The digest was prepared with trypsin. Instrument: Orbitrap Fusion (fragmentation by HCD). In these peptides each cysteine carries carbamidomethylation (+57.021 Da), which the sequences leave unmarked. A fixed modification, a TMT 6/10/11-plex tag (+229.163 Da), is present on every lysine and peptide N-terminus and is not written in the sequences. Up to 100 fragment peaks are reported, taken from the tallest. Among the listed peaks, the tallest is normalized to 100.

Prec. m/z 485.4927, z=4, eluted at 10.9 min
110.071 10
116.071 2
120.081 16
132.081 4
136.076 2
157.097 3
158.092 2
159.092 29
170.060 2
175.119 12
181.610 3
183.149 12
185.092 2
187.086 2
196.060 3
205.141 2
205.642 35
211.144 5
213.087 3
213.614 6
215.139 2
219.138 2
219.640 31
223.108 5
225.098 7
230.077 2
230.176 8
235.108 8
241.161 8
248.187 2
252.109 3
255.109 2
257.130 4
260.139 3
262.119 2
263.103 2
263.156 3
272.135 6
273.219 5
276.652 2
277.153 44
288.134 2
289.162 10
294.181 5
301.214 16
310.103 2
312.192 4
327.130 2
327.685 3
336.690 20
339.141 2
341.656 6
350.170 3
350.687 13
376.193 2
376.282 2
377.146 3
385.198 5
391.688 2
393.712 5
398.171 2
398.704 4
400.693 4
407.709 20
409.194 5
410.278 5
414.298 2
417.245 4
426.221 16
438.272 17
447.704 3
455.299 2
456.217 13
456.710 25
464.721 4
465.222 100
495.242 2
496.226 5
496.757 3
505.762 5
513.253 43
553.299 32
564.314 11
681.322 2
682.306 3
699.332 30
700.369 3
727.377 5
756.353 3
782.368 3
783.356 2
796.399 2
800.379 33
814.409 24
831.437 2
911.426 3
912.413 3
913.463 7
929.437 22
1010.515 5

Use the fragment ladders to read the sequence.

Precursor neutral mass is 1937.942 Da (m/z 485.4927, charge state 4+).

The y series goes from the C-terminus, and its starting value is water plus a proton (19.018):
y1 175.119: +156.101 = R
y2 289.162: +114.043 = N
y3 426.221: +137.059 = H
y4 513.253: +87.032 = S
y5 699.332: +186.079 = W
y6 800.379: +101.047 = T
y7 913.463: +113.084 = L/I
y8 1010.515: +97.052 = P
From: last y ion; to: whole peptide (MH+); difference: 928.43 = an unassigned stretch

The b series goes from the N-terminus, and its starting value is a proton (1.007):
b(n) 814.409: +813.402 = an unassigned stretch
b(n) 929.437: +115.028 = D

That gives [gap 813.402]DPLTWSHNR; these steps do not settle the rest. Any L could be I.

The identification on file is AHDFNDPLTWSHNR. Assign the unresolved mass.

- [+229.1629]-AHDFN: calculated 813.397, observed 813.402
Peptide mass: 1937.934 Da (calculated).

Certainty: 99%
Fragment ions: 465.222 -> b6++, 277.153 -> b3++, 513.253 -> y4+, 800.379 -> y6+, 219.640 -> b2++, 699.332 -> y5+, 159.092 -> Imm-W, 456.710 -> b6-NH3++, 814.409 -> b5+, 929.437 -> b6+, 407.709 -> b5++, 120.081 -> Imm-F, 426.221 -> y3+, 350.687 -> b4++, 456.217 -> b6-H2O++, 183.149 -> int PL-CO, 175.119 -> y1+, 110.071 -> Imm-H, 289.162 -> y2+, 235.108 -> int DF-CO, 913.463 -> y7+, 225.098 -> int SH, 213.614 -> y3++, 272.135 -> y2-NH3+, 341.656 -> y5-NH3++, 211.144 -> int PL, 496.226 -> y4-NH3+, 1010.515 -> y8+, 505.762 -> y8++, 294.181 -> int PLT-H2O, 409.194 -> y3-NH3+, 400.693 -> y6++, 312.192 -> int PLT, 398.704 -> b5-H2O++, 257.130 -> y4++, 682.306 -> y5-NH3+, 911.426 -> b6-H2O+, 496.757 -> y8-H2O++, 260.139 -> int TW-CO, 782.368 -> y6-H2O+, 377.146 -> int DFN, 350.170 -> y5++, 252.109 -> int HN, 213.087 -> int DP, 912.413 -> b6-NH3+, 495.242 -> y4-H2O+, 783.356 -> y6-NH3+, 215.139 -> int LT, 185.092 -> int DP-CO, 391.688 -> y6-H2O++, 339.141 -> int SHN, 230.077 -> int ND, 263.103 -> int DF, 327.130 -> int NDP, 796.399 -> b5-H2O+, 158.092 -> y1-NH3+, 681.322 -> y5-H2O+, 288.134 -> int TW, 262.119 -> int FN